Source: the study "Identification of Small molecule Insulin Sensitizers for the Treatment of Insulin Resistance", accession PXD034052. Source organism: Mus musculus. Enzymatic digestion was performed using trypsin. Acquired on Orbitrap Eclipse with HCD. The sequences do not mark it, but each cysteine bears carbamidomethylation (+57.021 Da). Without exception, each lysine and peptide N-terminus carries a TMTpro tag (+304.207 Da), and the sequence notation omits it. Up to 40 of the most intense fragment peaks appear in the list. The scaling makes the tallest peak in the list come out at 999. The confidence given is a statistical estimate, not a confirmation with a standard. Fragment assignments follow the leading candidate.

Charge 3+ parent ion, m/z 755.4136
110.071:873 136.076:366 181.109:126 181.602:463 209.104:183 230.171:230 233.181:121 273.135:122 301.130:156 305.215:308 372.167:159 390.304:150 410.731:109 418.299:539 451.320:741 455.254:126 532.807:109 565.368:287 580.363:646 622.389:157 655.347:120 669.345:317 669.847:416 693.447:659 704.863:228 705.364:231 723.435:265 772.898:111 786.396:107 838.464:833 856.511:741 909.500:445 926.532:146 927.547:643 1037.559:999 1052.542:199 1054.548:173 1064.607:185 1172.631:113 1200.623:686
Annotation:
451.32	y1 +K
580.36	y2 +E
693.45	y3 +I
856.51	y4 +Y
927.55	y5 +A
1064.61	y6 +H
532.81	y6(2+)
418.30	b1 +L
565.37	b2 +F
622.39	b3 +G
723.44	b4 +T
838.46	b5 +D
909.50	b6 +A
1037.56	b7 +Q
1200.62	b8 +Y
669.35	b9(2+) +H
704.86	b10(2+) +A
786.40	b11(2+) +Y
390.30	a1
1172.63	a8
181.11	int(HA-28)
209.10	int(HA)
273.14	int(YH-28)
301.13	int(YH)
372.17	int(YHA)
110.07	H immonium
136.08	Y immonium
305.22	cleaved tag
669.85	b9(2+) 13C
705.36	b10(2+) 13C
Candidate peptides:
* LFGTDAQYHAYIEK (prob. 99%)
PTMs: only the fixed ones | Formula: C93[13C]14H160N20[15N]4O29 | Monoisotopic mass: 2263.2134 Da | Matched intensity: 87% | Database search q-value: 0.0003 | Protein's organism: Mus musculus | Measured neutral mass: 2263.219 Da | Residues whose order the peaks leave open: none